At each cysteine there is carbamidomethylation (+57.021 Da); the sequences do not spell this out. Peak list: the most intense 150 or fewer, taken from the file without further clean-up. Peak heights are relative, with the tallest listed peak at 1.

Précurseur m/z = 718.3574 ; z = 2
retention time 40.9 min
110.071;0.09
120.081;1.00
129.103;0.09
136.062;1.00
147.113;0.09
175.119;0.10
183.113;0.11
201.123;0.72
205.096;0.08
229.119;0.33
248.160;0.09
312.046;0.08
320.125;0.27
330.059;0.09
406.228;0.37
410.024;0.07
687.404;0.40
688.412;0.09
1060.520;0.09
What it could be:
#1 EVFGDNSPAISATK [0.90]
Precursor error: +0.8 ppm | Backbone bonds with an ion: 6 of 13 | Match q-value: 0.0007
Peak identities:
120.081  imm. F
201.123  a2
687.404  y7
406.228  y4
229.119  b2
320.125  int FGD
1060.520  y11
248.160  y2
129.103  y1-H2O
147.113  y1
688.412  y7 isotope
205.096  int FG

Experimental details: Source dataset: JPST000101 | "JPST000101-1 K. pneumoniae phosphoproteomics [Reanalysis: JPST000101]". Sample species: Klebsiella pneumoniae. The sample: extract: phosphopeptide enrichment. Protein cleavage by trypsin. Instrument of acquisition: TripleTOF 5600.